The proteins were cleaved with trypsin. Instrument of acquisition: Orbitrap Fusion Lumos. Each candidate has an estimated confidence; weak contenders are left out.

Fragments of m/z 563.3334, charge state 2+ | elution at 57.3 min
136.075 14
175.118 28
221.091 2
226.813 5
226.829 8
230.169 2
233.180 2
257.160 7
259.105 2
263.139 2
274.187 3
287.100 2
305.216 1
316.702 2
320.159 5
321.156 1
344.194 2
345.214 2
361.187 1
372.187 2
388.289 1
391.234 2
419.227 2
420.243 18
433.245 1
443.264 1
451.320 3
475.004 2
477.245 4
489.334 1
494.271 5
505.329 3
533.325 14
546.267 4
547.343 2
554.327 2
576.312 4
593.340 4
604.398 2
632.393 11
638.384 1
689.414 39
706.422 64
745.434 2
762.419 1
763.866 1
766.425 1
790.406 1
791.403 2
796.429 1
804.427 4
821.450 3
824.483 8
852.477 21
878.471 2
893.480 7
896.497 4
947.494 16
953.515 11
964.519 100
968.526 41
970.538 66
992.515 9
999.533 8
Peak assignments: y(1)+ = 175.118, y(2)+ = 274.187, y(4)+ = 494.271, y(5)+ = 593.340, y(6)+ = 706.422, b(1)+ = 420.243, b(2)+ = 533.325, b(3)+ = 632.393, b(4)+ = 689.414, b(5)+ = 852.477, y(2)-NH3+ = 257.160, y(4)-NH3+ = 477.245, y(5)-NH3+ = 576.312, a(2)+ = 505.329, a(3)+ = 604.398, a(5)+ = 824.483, precursor-H2O++ = 554.327, int GY = 221.091, int YV = 263.139, int VGY = 320.159, int VGYV = 419.227, int IVGY = 433.245, imm Y = 136.075, intact tag = 305.216
Assignment: (+304.21)-DIVGYVR
Estimated probability: 99%
Theoretical neutral mass: 1124.6514 Da
Intensity explained: 44%
Bonds covered: 6 of 6
Precursor neutral mass: 1124.652 Da
Residues the ladder does not order: none